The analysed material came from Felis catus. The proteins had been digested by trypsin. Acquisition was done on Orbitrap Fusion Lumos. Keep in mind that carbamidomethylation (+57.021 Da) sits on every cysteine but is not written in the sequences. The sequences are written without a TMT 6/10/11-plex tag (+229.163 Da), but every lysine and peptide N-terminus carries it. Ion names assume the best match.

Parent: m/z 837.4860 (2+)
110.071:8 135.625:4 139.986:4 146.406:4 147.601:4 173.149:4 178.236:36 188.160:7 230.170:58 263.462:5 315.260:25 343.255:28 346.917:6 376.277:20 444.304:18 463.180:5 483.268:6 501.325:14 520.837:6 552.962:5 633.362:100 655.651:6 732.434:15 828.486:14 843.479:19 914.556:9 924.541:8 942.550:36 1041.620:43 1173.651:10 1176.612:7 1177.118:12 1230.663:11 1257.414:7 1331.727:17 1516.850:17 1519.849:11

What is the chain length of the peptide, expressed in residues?
Number of residues: 12.

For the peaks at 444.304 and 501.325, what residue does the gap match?
Observed difference: 57.021. Matching residue: glycine (G). Residue mass: 57.021.

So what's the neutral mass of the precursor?
1672.957 Da, from (m/z − 1.00728) × 2.

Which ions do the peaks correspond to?
intact tag = 230.170, a1 = 315.260, b1 = 343.255, y1 = 376.277, b2 = 444.304, b3 = 501.325, y3 = 633.362, y4 = 732.434, parent-H2O++ = 828.486, b7 = 843.479, a8 = 914.556, b8-H2O = 924.541, b8 = 942.550, b9 = 1041.620, y9 = 1173.651, y10 = 1230.663, y11 = 1331.727

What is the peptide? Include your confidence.
ITGPSGTVVPCK
Assignment confidence: confident, 99%

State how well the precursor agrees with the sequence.
Error -0.8 ppm vs. calculated m/z 837.4867.

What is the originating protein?
Calponin-homology (CH) domain-containing protein (FLNA, A0ABI7VSR4), residues 1008 to 1019.

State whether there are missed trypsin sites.
None present.